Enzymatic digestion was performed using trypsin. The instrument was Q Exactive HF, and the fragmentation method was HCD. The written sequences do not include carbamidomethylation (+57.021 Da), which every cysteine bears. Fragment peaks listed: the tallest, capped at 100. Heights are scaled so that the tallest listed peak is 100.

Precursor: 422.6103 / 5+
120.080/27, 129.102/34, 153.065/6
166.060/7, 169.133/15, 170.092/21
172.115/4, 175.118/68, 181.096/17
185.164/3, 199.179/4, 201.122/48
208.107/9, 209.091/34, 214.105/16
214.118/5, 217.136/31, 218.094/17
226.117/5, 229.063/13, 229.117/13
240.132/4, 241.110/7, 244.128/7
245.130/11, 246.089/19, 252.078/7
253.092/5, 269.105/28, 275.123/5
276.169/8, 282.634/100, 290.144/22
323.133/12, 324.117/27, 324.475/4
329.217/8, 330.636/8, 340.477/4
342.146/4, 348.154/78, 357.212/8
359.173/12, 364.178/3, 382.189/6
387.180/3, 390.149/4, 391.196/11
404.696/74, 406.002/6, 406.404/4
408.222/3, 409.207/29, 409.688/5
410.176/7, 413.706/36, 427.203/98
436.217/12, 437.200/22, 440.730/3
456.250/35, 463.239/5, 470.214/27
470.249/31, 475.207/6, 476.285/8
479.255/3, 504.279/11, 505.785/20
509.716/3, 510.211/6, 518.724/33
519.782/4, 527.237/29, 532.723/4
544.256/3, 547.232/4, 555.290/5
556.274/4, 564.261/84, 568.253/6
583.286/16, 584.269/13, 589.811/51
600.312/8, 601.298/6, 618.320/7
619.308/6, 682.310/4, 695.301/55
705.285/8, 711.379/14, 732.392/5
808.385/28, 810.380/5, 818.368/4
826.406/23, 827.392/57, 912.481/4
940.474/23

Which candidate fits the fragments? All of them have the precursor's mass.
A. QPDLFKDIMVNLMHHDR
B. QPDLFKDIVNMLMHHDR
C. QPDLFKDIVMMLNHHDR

B, that is, QPDLFKDIVNMLMHHDR. b and y ions that find a matching peak: 13 for A, 15 for B and 10 for C.

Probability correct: 99%
Annotation:
120.080 → imm(F)
175.118 → y1
201.122 → internal DL-CO
208.107 → b2-H2O
209.091 → b2-NH3
214.105 → y3++
214.118 → internal VN
217.136 → internal ML-CO
218.094 → internal NM-CO
226.117 → b2
229.117 → internal DL
241.110 → internal MH-CO
244.128 → internal KD
245.130 → internal ML
246.089 → internal NM
253.092 → internal HD
269.105 → internal MH
275.123 → internal HH
276.169 → internal FK
282.634 → y4++
290.144 → y2
323.133 → b3-H2O
324.117 → b3-NH3
348.154 → y5++
357.212 → internal KDI
359.173 → internal NML
382.189 → internal LMH
390.149 → internal HHD
391.196 → internal FKD
404.696 → y6++
410.176 → y3-NH3
413.706 → b7-H2O++
427.203 → y3
436.217 → b4-H2O
437.200 → b4-NH3
470.214 → y7++
470.249 → b8-H2O++
479.255 → b8++
504.279 → internal DLFK
518.724 → y8-NH3++
519.782 → b9-H2O++
527.237 → y8++
547.232 → y4-NH3
564.261 → y4
568.253 → y9-NH3++
583.286 → b5-H2O
584.269 → b5-NH3
601.298 → b5
682.310 → y11-NH3++
695.301 → y5
711.379 → b6-H2O
808.385 → y6
826.406 → b7-H2O
827.392 → b7-NH3
940.474 → b8-NH3